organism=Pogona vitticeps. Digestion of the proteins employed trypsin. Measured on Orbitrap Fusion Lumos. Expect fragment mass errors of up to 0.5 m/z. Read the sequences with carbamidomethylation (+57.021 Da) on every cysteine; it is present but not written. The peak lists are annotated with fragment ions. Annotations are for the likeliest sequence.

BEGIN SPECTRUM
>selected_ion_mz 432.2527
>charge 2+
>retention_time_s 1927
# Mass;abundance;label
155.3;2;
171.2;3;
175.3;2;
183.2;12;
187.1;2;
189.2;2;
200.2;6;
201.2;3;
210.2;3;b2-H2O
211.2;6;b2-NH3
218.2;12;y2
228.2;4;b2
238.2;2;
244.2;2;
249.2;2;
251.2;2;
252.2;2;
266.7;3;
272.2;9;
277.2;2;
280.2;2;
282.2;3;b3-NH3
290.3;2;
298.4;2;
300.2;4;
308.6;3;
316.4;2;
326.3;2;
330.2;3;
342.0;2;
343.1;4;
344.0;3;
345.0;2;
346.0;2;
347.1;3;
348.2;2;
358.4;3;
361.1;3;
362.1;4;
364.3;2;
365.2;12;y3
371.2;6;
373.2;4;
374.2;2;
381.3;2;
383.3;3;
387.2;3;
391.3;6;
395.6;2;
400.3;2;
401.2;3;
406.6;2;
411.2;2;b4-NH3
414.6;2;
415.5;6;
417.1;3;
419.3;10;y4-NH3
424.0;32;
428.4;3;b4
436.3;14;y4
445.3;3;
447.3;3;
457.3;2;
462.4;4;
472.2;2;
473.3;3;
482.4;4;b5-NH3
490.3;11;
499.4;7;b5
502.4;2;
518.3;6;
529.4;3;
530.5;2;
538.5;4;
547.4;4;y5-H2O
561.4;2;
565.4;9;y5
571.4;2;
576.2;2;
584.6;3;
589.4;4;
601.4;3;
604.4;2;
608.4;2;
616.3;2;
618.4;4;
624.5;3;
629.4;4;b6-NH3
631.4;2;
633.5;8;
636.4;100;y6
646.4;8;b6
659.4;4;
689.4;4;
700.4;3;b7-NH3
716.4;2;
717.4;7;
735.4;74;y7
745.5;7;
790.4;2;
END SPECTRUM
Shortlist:
#1 KVAEAFAK (secure, 99%)
Modified residues: none; Chemical formula: C40H66N10O11; Cleavages seen: 6 of 7; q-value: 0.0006; Organism: Pogona vitticeps; Stretches of unproven order: A7-K8